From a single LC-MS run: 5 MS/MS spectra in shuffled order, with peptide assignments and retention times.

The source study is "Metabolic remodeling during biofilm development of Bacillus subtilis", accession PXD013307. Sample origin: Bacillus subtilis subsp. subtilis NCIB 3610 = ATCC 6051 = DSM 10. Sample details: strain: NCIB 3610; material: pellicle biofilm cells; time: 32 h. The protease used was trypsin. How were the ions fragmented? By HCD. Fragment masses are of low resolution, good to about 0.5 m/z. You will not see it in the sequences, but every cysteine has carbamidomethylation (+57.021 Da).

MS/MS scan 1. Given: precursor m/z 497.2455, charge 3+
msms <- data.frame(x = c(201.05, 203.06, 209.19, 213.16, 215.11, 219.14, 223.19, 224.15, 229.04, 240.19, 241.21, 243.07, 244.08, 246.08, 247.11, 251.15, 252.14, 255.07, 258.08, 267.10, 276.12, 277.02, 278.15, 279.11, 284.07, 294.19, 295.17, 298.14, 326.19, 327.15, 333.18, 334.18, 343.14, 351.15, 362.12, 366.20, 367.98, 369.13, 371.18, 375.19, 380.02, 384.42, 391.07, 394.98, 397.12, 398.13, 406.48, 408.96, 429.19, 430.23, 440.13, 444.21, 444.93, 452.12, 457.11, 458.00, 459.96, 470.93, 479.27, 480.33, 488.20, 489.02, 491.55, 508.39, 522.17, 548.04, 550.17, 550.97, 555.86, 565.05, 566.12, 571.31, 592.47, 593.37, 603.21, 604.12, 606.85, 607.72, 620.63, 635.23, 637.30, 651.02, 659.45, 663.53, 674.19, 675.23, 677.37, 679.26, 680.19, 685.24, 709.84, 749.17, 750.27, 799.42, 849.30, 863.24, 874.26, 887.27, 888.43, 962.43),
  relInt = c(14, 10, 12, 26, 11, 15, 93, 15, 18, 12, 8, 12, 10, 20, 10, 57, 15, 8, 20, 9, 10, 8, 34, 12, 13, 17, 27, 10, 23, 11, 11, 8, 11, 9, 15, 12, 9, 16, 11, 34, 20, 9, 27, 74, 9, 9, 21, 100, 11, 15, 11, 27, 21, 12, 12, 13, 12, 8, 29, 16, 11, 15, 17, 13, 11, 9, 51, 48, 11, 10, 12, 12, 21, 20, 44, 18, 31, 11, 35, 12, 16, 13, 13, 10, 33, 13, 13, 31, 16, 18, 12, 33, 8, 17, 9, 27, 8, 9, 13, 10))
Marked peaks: y2+ +MK 278.15, y3+ +I 391.07, y5+ +PD 603.21, y6+ +A 674.19, y12++ 555.86, y13++ +E 620.63, b2+ +HI 251.15, b3+ +E 380.02, b8+ 679.26, b9++ +H 408.96, b10+ +A 887.27, b10++ 444.21, b12++ +PD 550.17, b13++ +I 606.85, a2+ 223.19, y5+ isotope 604.12, y6+ isotope 675.23, b8+ isotope 680.19
Match: HIEGAGGGHAPDIMK (firm)
Elution time: 22.7 minutes

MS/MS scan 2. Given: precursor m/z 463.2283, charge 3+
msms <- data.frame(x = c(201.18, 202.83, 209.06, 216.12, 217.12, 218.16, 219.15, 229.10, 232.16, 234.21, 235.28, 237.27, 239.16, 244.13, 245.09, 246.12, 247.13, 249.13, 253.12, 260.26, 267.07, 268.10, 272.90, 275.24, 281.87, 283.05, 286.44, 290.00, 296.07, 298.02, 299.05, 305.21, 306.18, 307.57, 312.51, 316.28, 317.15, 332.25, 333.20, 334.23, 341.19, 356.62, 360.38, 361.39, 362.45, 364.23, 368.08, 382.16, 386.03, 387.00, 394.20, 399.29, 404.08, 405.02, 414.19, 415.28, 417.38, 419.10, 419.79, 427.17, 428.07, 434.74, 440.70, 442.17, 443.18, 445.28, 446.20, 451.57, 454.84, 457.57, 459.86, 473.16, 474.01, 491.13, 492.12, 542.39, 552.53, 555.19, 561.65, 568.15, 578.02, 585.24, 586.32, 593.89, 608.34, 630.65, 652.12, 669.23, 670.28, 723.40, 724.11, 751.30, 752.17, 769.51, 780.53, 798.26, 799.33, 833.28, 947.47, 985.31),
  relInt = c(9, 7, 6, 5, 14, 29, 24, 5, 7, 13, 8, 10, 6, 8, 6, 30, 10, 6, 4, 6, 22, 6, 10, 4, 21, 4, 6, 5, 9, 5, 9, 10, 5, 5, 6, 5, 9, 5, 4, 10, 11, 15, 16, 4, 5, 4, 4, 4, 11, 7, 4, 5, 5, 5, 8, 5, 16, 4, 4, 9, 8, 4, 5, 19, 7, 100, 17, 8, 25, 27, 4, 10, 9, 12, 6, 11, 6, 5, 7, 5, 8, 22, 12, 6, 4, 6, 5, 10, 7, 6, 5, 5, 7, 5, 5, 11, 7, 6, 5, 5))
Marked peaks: y2+ +SK 234.21, y3+ +A 305.21, y4+ +H 442.17, y5+ +L 555.19, y6+ +N 669.23, y7+ +E 798.26, b2+ +HE 267.07, b3+ +H 404.08, b4+ +S 491.13, b4++ 246.12, b6++ +VE 360.38, b7+ +N 833.28, b7++ 417.38, b9++ +LH 542.39, y2-H2O+ 216.12, b4-H2O+ 473.16, y4+ isotope 443.18
Match: HEHSVENLHASK (firm)
Elution time: 15.4 minutes

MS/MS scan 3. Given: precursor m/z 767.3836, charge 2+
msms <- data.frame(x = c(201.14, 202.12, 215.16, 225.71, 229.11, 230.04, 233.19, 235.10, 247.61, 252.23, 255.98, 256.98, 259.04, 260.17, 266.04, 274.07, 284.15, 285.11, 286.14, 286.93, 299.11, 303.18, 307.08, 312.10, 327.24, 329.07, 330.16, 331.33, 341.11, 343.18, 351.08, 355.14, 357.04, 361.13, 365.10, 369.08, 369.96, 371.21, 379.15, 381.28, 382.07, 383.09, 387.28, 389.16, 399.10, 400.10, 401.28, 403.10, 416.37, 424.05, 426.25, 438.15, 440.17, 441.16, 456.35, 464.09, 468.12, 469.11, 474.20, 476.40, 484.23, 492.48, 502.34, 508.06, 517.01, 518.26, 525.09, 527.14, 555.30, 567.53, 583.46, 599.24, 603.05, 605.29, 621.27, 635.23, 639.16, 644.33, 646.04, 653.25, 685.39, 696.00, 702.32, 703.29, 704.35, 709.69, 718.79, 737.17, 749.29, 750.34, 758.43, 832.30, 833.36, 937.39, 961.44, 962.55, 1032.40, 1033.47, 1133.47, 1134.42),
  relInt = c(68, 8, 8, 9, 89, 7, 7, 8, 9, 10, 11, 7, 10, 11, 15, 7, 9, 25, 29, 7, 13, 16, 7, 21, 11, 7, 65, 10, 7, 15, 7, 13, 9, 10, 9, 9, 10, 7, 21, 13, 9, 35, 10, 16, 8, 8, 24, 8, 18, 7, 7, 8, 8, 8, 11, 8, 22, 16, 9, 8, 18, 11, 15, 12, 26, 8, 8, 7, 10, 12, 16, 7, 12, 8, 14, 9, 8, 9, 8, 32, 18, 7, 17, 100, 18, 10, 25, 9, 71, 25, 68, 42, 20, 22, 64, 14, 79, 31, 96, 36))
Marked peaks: y2+ +KR 303.18, y6+ 703.29, y7+ +E 832.30, y8+ +E 961.44, y9+ +A 1032.40, y10+ +T 1133.47, y12++ +TA 653.25, y13++ +M 718.79, b2+ +PM 229.11, b3+ +T 330.16, b7+ 702.32, y2-H2O+ 285.11, b3-H2O+ 312.10, b4-H2O+ 383.09, a2+ 201.14, a5+ 474.20, prec-H2O++ 758.43, y6+ isotope 704.35, y7+ isotope 833.36, y8+ isotope 962.55, y9+ isotope 1033.47, y10+ isotope 1134.42
Match: PMTATAEEGETLKR (firm)
Elution time: 22.4 minutes

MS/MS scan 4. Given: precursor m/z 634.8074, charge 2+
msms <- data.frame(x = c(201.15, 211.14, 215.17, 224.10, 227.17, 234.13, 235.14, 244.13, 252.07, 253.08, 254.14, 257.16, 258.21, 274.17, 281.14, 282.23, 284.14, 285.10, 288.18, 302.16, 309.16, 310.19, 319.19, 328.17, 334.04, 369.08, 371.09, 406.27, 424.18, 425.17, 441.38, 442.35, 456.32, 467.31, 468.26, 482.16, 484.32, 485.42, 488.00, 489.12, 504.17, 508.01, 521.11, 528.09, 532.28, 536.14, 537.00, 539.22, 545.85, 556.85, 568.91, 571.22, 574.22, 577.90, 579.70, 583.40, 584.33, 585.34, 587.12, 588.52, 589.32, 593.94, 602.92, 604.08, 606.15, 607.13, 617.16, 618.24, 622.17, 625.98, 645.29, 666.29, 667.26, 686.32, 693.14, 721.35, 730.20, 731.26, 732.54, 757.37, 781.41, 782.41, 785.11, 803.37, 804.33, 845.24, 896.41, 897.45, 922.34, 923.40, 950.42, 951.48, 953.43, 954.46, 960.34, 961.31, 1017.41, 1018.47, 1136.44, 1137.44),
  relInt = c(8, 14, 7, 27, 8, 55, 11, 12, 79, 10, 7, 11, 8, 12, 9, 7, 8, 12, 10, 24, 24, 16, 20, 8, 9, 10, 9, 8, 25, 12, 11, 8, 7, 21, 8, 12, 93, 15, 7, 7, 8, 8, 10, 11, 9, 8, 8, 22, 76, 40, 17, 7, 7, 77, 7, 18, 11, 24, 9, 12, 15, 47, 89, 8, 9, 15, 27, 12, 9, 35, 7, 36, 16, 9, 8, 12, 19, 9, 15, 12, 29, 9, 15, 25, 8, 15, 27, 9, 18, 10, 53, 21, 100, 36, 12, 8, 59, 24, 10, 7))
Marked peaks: y2+ +VR 274.17, y4+ +PL 484.32, y5+ +V 583.40, y9+ 1017.41, y10++ +H 577.90, b3+ +GGH 252.07, b4+ +G 309.16, b5+ +D 424.18, b6+ +D 539.22, b7+ +M[Oxidation] 686.32, y2-NH3+ 257.16, y4-NH3+ 467.31, b3-H2O+ 234.13, b5-H2O+ 406.27, b6-H2O+ 521.11, a3+ 224.10, a4+ 281.14, prec-H2O++ 625.98, y4-NH3+ isotope 468.26, y4+ isotope 485.42, y9+ isotope 1018.47
Match: GGHGDDM[Oxidation]VPLVR (firm)
Elution time: 47.8 minutes

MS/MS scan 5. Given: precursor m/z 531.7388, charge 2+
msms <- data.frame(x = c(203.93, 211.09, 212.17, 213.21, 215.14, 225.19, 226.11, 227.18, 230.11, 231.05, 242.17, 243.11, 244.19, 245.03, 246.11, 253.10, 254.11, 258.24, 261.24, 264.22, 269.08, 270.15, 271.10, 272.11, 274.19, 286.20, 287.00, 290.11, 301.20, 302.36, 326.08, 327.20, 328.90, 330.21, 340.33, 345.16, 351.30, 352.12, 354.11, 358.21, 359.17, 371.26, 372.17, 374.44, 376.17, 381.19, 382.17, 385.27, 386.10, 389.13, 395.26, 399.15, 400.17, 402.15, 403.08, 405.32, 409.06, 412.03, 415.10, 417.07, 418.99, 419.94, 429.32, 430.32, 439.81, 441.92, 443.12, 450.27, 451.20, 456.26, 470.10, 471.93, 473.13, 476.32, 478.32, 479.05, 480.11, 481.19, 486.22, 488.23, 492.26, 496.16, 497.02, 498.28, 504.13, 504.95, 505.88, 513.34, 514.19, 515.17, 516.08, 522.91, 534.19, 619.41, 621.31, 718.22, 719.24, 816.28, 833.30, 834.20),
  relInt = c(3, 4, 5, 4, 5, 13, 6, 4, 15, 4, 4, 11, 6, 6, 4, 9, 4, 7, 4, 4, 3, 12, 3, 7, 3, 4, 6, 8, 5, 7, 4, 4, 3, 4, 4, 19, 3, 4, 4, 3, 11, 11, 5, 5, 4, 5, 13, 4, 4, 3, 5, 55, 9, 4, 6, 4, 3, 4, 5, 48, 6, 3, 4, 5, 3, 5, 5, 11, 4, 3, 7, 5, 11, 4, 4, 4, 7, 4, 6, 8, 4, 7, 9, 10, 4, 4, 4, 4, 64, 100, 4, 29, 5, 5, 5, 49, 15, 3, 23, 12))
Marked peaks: y2+ +DR 290.11, y4+ +DE 534.19, y5+ +S 621.31, y6+ +P 718.22, y7+ +D 833.30, y7++ 417.07, b2+ +TK 230.11, b3+ +D 345.16, y2-H2O+ 272.11, y3-NH3+ 402.15, y7-NH3+ 816.28, b2-H2O+ 212.17, prec-H2O++ 522.91, y6+ isotope 719.24, y7+ isotope 834.20
Match: TKDPSDEDR (firm)
Elution time: 14.7 minutes